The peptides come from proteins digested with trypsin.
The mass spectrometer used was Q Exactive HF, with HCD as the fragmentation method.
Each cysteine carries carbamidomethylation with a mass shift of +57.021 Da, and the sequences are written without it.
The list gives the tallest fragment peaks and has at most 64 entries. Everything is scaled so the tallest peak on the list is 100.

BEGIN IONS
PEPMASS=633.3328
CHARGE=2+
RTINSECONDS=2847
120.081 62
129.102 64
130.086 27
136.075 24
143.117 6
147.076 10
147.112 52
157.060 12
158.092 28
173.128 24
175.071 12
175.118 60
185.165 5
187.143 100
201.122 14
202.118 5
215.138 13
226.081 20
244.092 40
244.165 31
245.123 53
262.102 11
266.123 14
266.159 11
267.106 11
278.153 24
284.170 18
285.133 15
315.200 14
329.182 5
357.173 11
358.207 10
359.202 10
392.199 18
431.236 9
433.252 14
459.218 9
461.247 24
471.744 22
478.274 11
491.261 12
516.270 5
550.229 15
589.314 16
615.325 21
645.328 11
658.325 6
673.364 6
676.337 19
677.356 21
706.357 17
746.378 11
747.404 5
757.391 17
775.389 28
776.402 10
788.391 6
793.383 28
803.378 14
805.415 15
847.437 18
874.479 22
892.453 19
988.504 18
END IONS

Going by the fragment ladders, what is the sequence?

Precursor m/z = 633.3328, charge = 2+, neutral mass = 1264.651 Da.

The y series is read from the C-terminus and starts from water plus a proton (19.018):
y1 147.112: +128.094 = K
y2 278.153: +131.041 = M
y3 392.199: +114.046 = N
y4 491.261: +99.062 = V
y? 677.356: +186.095 = possibly W, or S + V
y? 805.415: +128.059 = Q
End of the y ladder to MH+: 460.24 = unidentified residues

For the b series, read from the N-terminus and start from a proton (1.007):
b? 461.247: +460.240 = unidentified residues
b? 589.314: +128.067 = Q
b? 676.337: +87.023 = S
b? 874.479: +198.142 = maybe V + V
b? 988.504: +114.025 = N
Taking water and the last b ion from MH+ leaves 259.14 = possibly K + M

The complement of y 491.261 lies 99.07 from b 676.337: V

Putting the steps together: (460.240 Da)QSVVNMK. This is not a full sequence.

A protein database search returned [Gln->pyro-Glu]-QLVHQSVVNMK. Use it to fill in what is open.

- [Gln->pyro-Glu]-QLVH: calculated 460.243, observed 460.240
Its calculated mass is 1264.660 Da, and the precursor gives 1264.651.

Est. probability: 99%
Peaks accounted for:
129.102 → y1-H2O+
130.086 → y1-NH3+
147.112 → y1+
278.153 → y2+
392.199 → y3+
433.252 → a4+
461.247 → b4+
471.744 → y8++
478.274 → internal-LVHQ
491.261 → y4+
589.314 → b5+
658.325 → b6-H2O+
676.337 → b6+
677.356 → y6+
757.391 → b7-H2O+
788.391 → y7-NH3+
805.415 → y7+
874.479 → b8+
988.504 → b9+
Another precursor seems to contribute: SSSLVSPYMAPK/2 at m/z 633.82, with b2+ 175.071, y2+ 244.165, b3+ 262.102, y3+ 315.200, y6+ 706.357, y7+ 793.383, y8+ 892.453